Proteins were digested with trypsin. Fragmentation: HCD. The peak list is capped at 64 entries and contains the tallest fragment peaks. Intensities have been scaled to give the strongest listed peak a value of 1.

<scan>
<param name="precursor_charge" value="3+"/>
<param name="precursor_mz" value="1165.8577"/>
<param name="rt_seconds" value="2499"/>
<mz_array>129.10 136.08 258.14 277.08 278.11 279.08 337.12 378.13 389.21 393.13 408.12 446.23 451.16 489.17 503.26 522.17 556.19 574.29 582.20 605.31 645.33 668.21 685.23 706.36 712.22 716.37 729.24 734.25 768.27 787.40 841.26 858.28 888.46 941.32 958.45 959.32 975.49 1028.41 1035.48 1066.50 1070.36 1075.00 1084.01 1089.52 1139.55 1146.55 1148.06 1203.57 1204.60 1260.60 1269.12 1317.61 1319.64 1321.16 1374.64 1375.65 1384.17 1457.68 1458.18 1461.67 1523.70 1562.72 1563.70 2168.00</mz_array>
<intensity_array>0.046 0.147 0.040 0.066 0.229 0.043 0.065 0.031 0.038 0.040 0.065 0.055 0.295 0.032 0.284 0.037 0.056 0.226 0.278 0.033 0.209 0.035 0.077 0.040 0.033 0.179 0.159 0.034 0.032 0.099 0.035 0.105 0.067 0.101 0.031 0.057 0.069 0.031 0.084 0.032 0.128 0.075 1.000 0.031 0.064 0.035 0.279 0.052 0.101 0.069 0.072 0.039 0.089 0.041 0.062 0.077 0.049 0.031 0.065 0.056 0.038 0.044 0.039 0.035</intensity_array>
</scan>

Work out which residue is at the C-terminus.
The residue is lysine (K).

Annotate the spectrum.
389.21,y3+
446.23,y4+
503.26,y5+
574.29,y6+
645.33,y7+
716.37,y8+
787.40,y9+
888.46,y10+
975.49,y11+
1089.52,y12+
1146.55,y13+
1203.57,y14+
1260.60,y15+
1317.61,y16+
1374.64,y17+
1461.67,y18+
1562.72,y19+
958.45,y22++
1035.48,y24++
1084.01,y25++
1148.06,y26++
1204.60,y27++
1269.12,y28++
1319.64,y29++
1384.17,y30++
1457.68,y31++
337.12,b2+
451.16,b3+
582.20,b4+
729.24,b5+
858.28,b6+
129.10,y1-H2O+
258.14,y2-NH3+
1075.00,y25-H2O++
1139.55,y26-NH3++
1375.65,y30-NH3++
712.22,b5-NH3+
841.26,b6-NH3+
941.32,b7-H2O+
1070.36,b8-H2O+
277.08,int M(+15.99)E
278.11,int YN
279.08,int MM(+15.99)
378.13,int M(+15.99)ET
393.13,int NMM(+15.99)
408.12,int MM(+15.99)E
522.17,int NMM(+15.99)E
556.19,int YNMM(+15.99)
605.31,int PPGPQQ
136.08,Imm-Y
1458.18,y31++ M+1

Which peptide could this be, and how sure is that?
(+42.01)-MYNMM(+15.99)ETELKPPGPQQTSGGGGGNSTAAAAGGNQK (0.99)

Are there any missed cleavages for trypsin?
Zero missed sites.